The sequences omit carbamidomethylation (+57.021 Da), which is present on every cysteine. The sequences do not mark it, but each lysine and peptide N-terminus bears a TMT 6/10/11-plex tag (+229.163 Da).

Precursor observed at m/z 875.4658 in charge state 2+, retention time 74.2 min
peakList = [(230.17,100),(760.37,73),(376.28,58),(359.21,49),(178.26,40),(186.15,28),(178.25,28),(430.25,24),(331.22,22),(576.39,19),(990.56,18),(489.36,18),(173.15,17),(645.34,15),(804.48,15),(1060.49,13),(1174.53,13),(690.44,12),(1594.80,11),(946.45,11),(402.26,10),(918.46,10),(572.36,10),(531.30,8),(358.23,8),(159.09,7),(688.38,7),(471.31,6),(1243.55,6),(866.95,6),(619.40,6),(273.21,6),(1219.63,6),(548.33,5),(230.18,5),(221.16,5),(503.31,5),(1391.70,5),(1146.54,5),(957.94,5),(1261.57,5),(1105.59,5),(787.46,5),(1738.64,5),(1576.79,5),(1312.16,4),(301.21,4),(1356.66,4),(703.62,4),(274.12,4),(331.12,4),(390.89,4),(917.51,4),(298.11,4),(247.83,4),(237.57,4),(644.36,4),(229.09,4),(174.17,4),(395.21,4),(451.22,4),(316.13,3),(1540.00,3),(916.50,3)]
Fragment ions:
ion	m/z
immonium W	159.09
int(NN)	229.09
intact tag	230.17
int(NNS-H2O)	298.11
int(NNS)	316.13
int(TND)	331.12
a1	331.22
b1	359.21
y1	376.28
a2	402.26
b2	430.25
y2	489.36
a3	503.31
b3	531.30
y3	576.39
b4	645.34
y4	690.44
b5	760.37
y5-NH3	787.46
y5	804.48
p-NH3²⁺	866.95
a6	918.46
b6	946.45
y6	990.56
b7	1060.49
y7	1105.59
a8	1146.54
b8	1174.53
y8	1219.63
b9-H2O	1243.55
b9	1261.57
y10	1391.70
First choice: EATNDWNNSLK [firm, 99%]
Formula: C70[13C]8H122N18[15N]2O25 | Calculated monoisotopic mass: 1748.9099 Da | Share of listed intensity explained: 69% | Bonds covered: 10 of 10 | Source protein: Uncharacterized protein (Dhaf_3159, B8G1C9) | Protein's organism: Desulfitobacterium hafniense | Neutral mass: 1748.917 Da | Residues whose order the peaks leave open: none

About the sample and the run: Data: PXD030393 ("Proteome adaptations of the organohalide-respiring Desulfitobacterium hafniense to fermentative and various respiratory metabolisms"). Source organism: Desulfitobacterium hafniense DCB-2. Sample details: strain: DCB-2; material: cells; extract: OFF-Gel peptide fraction; fraction: 01. Digested with trypsin. These are HCD spectra acquired on Orbitrap Fusion Lumos.